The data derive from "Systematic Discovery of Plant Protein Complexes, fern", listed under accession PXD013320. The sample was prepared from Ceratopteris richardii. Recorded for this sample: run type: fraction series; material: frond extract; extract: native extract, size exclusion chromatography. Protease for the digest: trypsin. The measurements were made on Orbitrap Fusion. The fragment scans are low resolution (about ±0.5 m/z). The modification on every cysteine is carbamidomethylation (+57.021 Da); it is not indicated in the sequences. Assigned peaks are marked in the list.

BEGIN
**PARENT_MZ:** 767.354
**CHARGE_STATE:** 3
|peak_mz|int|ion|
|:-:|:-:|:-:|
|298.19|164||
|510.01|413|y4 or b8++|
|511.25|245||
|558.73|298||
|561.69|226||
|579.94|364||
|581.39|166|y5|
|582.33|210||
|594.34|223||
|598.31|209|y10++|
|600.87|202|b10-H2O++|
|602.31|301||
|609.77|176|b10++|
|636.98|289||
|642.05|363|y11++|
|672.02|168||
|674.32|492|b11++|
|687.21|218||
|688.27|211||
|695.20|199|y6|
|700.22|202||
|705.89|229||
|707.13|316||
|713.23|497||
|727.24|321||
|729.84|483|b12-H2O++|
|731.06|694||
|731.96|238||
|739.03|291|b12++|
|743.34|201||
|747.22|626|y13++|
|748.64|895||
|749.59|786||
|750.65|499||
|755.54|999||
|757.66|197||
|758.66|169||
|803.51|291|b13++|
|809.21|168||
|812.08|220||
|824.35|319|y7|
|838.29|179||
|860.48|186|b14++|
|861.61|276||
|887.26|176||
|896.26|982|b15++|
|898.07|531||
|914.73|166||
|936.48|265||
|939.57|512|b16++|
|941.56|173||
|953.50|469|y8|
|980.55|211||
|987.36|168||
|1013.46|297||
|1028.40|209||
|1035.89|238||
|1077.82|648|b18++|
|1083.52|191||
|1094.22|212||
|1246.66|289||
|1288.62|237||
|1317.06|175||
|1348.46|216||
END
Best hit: KEEYEEPISLEEENASFEK - 0.99
Monoisotopic mass: 2299.0380 Da | Backbone bonds with an ion: 11 of 18 | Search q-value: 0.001 | Source protein: Uncharacterized protein (KP509_34G055000, A0A8T2QK62)